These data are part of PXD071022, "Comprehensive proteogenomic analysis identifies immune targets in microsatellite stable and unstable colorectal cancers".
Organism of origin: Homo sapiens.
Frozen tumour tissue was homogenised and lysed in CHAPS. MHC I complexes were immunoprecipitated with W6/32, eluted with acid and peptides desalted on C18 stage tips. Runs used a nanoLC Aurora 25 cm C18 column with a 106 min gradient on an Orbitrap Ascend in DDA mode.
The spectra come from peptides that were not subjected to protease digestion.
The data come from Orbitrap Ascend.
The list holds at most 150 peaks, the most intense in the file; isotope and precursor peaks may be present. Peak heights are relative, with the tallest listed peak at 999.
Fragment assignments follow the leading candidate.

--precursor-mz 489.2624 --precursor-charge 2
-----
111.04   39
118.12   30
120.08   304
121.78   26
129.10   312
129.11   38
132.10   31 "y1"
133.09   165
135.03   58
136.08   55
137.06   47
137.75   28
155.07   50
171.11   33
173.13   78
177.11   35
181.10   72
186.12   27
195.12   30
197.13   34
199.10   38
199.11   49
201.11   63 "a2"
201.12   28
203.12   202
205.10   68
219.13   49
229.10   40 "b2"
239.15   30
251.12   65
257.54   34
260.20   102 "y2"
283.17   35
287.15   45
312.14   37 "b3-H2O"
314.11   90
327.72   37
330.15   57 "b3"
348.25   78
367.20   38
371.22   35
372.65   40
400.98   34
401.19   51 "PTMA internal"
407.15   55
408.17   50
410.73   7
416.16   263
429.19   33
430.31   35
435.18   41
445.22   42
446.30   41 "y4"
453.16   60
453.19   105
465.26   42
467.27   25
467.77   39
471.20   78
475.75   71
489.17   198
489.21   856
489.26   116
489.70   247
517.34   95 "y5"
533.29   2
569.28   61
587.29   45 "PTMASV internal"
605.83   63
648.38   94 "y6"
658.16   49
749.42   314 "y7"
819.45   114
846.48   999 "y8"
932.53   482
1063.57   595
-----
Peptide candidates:
1. MPTMASVKL [high]
Molecular formula: C42H76N10O12S2
Share of listed intensity explained: 24%
Protein match: Protein C-mannosyl-transferase DPY19L1 (DPY19L1, Q2PZI1)
Position in protein: 556-564
Protein's organism: Homo sapiens
Order not shown by the fragments: S6-V7